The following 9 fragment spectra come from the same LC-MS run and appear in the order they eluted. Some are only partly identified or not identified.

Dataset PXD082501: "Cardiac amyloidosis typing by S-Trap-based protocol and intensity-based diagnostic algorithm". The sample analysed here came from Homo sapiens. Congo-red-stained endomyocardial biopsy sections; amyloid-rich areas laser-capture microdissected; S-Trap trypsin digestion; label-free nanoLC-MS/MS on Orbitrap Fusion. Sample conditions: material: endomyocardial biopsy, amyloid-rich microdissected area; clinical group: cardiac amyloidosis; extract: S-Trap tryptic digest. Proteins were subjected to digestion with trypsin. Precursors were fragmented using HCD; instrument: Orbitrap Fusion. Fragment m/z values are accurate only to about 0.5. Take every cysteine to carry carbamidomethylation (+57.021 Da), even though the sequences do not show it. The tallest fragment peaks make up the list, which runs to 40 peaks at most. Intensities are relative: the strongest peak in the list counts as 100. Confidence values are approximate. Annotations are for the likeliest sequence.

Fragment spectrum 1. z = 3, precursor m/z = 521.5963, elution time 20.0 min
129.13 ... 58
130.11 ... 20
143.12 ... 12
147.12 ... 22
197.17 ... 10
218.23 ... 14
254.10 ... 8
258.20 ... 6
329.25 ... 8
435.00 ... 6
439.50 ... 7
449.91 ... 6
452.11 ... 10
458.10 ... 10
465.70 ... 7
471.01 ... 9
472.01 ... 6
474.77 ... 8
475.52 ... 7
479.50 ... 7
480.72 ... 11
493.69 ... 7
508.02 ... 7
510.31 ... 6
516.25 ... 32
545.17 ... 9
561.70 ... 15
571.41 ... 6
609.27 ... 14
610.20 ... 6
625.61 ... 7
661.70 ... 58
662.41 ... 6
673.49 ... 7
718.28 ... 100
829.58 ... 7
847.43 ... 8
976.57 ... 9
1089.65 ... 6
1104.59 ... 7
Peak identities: y1-H2O at 129.13, y1 at 147.12, y2 at 218.23, y3-NH3 at 329.25, y4 at 475.52, b8^2 at 479.50, b9^2 at 545.17, y9^2 at 561.70, b10^2 at 609.27, y11^2 at 661.70, b11^2 at 673.49, y12^2 at 718.28, y7-NH3 at 847.43, y9-NH3 at 1104.59
Ranked matches:
#1 KLAEK[Methyl]DEEMEQAK - possible, 50%
#2 KLAEKD[Methyl]EEMEQAK - unlikely, 15%
#3 KLAEKDE[Methyl]EMEQAK - unlikely, 10%
#4 KLAEKDEE[Methyl]MEQAK - unlikely, 10%
Localization is not certain.

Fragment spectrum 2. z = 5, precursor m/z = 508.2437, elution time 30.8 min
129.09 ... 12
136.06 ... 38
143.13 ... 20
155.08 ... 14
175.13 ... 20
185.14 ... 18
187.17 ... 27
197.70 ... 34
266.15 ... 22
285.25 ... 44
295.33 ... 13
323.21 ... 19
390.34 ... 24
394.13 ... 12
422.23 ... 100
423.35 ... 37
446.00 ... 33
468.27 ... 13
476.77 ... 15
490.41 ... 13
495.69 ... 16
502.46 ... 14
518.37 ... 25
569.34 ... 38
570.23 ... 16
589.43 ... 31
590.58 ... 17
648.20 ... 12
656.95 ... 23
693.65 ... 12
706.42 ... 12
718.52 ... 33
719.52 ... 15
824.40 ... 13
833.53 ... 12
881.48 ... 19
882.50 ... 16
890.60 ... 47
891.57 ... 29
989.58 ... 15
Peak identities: Y immonium at 136.06, y1 at 175.13, b2 at 266.15, y2-H2O or b5^2 at 285.25, y5^2 or a3 at 295.33, b3 at 323.21, y3 at 390.34, b4 at 422.23, b4+i at 423.35, y8^2 at 446.00, y4 at 518.37, b5 at 569.34, b5+i at 570.23, y5 at 589.43, b13^2 at 693.65, y19^3 at 706.42, y6 at 718.52, y6+i at 719.52, b15^2 at 824.40, y7 at 833.53, y8 at 890.60, y8+i at 891.57, y9 at 989.58
Ranked matches:
#1 HQGVM[Oxidation]VGMGQK[Methyl]DSYVGDEAQSKR - possible, 60%
#2 HQGVM[Oxidation]VGMGQKD[Methyl]SYVGDEAQSKR - unlikely, 15%
#3 HQGVMVGM[Oxidation]GQK[Methyl]DSYVGDEAQSKR - unlikely, 5%
Localization is not certain.

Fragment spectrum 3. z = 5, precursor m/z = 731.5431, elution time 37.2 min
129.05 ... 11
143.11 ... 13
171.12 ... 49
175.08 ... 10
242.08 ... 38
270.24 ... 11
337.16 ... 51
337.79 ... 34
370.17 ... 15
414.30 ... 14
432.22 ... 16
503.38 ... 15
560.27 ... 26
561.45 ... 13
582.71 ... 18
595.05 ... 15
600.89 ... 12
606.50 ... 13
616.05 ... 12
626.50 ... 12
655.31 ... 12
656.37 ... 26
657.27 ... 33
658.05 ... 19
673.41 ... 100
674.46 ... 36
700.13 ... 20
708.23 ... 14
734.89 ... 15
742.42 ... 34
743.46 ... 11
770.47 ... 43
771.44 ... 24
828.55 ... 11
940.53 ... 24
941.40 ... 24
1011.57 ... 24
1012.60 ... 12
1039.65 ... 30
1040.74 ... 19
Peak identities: y1-H2O at 129.05, y2-H2O at 242.08, y4-H2O at 414.30, y4 at 432.22
Ranked matches:
#1 FPTSLGGHGADAMHTDPDYSAAYVVIETDAEDGIK isolated at M+3 - unlikely, 25%

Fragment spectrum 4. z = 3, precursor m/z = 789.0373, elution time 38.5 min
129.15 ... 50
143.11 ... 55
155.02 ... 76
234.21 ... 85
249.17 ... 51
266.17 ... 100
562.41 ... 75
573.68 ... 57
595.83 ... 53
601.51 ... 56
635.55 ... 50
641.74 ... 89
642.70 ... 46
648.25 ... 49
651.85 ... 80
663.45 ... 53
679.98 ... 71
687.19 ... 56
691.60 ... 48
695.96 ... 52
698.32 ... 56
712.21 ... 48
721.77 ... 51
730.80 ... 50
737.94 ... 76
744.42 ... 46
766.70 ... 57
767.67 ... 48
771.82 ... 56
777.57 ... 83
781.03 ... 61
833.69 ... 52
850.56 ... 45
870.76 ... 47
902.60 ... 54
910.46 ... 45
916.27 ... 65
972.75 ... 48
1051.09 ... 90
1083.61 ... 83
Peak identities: no assignments
Ranked matches: no peptide assigned

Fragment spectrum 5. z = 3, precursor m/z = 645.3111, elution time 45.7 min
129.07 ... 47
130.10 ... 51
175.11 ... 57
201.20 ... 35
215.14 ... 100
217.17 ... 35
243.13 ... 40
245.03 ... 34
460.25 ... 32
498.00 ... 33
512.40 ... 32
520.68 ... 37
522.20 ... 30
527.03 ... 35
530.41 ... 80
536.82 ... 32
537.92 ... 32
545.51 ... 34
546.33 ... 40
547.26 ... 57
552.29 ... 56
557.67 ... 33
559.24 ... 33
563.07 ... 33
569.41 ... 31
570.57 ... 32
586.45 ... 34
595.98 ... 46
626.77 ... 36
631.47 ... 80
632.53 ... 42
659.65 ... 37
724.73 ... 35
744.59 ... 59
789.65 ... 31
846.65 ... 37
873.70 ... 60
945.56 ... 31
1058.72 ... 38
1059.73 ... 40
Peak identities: y1 at 175.11, a2 at 215.14, b2 at 243.13, y4-H2O at 512.40, y4 at 530.41, y5 at 631.47, y5+i at 632.53, y12^2 at 724.73, y6 at 744.59, y14^2 at 846.65, y7 at 873.70, y9 at 1058.72
Ranked matches:
#1 LEDEEEMNAELTAK[Formyl]KR - possible, 55%
#2 LEDEEEMNAELTAKK[Formyl]R - unlikely, 35%
Localization is not certain.

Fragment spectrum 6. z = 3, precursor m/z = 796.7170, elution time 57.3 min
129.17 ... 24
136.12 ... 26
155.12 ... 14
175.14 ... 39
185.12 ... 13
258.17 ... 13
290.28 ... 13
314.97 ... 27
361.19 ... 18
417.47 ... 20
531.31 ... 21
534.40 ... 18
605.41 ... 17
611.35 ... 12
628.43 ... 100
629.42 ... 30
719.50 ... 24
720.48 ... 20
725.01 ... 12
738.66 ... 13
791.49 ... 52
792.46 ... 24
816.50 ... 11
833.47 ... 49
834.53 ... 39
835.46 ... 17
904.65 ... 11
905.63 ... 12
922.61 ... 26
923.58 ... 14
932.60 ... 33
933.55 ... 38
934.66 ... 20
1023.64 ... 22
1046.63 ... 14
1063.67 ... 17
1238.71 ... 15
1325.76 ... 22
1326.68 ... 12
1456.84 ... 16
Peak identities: no assignments
Ranked matches: no confident match

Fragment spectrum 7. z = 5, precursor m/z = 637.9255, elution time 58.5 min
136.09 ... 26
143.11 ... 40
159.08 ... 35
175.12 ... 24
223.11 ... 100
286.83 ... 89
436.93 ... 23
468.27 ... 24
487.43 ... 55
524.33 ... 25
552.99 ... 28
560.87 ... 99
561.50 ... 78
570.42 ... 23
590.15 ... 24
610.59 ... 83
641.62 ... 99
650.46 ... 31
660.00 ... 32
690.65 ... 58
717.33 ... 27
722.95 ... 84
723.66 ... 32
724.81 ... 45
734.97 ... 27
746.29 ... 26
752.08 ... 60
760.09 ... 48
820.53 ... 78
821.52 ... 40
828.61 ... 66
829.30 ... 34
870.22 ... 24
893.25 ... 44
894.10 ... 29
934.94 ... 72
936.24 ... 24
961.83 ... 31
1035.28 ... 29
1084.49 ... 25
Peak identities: Y immonium at 136.09, W immonium at 159.08, y1 at 175.12, a2 at 223.11, y5^2 at 286.83, y8^2 or b3 at 436.93, y4-NH3 at 468.27, y9^2 at 487.43, y15^3 at 552.99, y10^2 at 560.87, y11^2 at 610.59, y17^3 at 641.62, b5 at 650.46, y12^2 at 660.00, y18^3 at 690.65, y19^3 at 722.95, y20^3 at 752.08, y14^2 at 760.09, b7 at 820.53, b7+i at 821.52, y15^2 at 828.61, b15^2 at 870.22, y16^2 at 893.25, b16^2 at 934.94, y17^2 at 961.83, y18^2 at 1035.28
Ranked matches:
#1 SYWK[Methyl]ALGISPFHEHAEVVFTANDSGPRR - likely, 80%

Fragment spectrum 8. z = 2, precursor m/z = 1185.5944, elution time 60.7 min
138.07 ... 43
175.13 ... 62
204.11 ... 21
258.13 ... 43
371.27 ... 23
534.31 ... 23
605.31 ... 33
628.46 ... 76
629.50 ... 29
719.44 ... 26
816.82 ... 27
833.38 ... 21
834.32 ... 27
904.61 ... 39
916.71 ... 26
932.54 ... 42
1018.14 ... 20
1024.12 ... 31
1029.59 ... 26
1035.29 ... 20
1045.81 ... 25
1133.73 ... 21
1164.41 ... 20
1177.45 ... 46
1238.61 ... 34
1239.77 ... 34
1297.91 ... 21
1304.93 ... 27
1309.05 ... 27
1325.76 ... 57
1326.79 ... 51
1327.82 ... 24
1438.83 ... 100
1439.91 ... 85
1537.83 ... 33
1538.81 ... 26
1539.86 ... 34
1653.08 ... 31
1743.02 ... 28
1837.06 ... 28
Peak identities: y1 at 175.13, b2 at 258.13, b3 at 371.27, b4 at 534.31, b5 at 605.31, y6 at 628.46, y6+i at 629.50, b6 at 719.44, b7 at 833.38, a8 or y8-H2O at 904.61, b8 at 932.54, b9 at 1045.81, precursor-NH3^2 at 1177.45, y12 at 1238.61, y13 at 1325.76, y13+i at 1326.79, y14 at 1438.83, y14+i at 1439.91, y15 at 1537.83, y15+i at 1538.81, b16 at 1743.02, y18 at 1837.06
Ranked matches:
#1 K[Methyl]DLYANNVLSGGTTMYPGIADR - likely, 70%
#2 KD[Methyl]LYANNVLSGGTTMYPGIADR - unlikely, 15%
Localization is not certain.

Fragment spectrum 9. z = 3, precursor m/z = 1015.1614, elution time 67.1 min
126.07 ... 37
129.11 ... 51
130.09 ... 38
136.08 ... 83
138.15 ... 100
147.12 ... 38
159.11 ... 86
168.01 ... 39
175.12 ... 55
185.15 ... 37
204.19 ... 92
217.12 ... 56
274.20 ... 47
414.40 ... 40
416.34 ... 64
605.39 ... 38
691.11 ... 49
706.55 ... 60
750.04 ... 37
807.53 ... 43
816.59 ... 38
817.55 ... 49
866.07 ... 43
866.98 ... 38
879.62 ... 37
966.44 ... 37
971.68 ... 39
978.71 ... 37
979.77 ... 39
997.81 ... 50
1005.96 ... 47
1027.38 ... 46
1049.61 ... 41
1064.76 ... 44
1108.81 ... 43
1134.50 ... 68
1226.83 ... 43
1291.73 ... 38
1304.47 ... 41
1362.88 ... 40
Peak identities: no assignments
Ranked matches: unknown